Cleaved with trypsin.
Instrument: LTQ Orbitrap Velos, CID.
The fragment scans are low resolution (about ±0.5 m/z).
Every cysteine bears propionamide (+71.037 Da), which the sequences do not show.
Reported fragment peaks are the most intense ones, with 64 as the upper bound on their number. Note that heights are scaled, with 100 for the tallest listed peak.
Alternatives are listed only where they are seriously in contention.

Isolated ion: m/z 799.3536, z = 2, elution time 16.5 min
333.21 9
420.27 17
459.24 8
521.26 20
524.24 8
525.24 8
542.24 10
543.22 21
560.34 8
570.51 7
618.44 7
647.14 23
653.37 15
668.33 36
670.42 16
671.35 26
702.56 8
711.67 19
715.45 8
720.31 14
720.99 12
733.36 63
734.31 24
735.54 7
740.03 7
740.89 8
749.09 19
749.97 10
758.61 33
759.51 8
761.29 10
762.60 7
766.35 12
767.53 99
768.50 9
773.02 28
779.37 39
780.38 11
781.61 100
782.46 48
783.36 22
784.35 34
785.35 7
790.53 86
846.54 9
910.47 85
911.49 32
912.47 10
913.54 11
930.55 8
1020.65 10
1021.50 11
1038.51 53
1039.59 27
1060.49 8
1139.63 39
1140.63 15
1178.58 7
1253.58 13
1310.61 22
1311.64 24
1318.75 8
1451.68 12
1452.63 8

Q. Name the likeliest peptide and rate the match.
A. TGEGNTQIEM(ox)TSADK (confidence 0.99)

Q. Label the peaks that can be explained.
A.
- y3, 333.21
- y4, 420.27
- b5, 459.24
- y5, 521.26
- b6-18, 542.24
- b6-17, 543.22
- b6, 560.34
- y10(2+), 570.51
- y11-18(2+), 618.44
- y6, 668.33
- b7-17, 671.35
- y13(2+), 720.31
- y14-18(2+), 740.03
- y14(2+), 749.09
- b8-17, 784.35
- b8-17 isotope, 785.35
- precursor-18(2+), 790.53
- y8, 910.47
- y8 isotope, 911.49
- b9, 930.55
- y9-17, 1021.50
- y9, 1038.51
- y9 isotope, 1039.59
- b10-17, 1060.49
- y10, 1139.63
- y10 isotope, 1140.63
- b11, 1178.58
- y11, 1253.58
- y12, 1310.61
- b13-18, 1318.75
- b14, 1451.68
- b14 isotope, 1452.63

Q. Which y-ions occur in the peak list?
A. y3, y4, y5, y6, y8, y9, y10, y11, y12, y13 and y14.

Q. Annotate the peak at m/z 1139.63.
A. Ion y10 is the peak at m/z 1139.63: the last 10 residues (TQIEMTSADK), charge 1+.

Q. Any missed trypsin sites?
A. Missed sites: 0.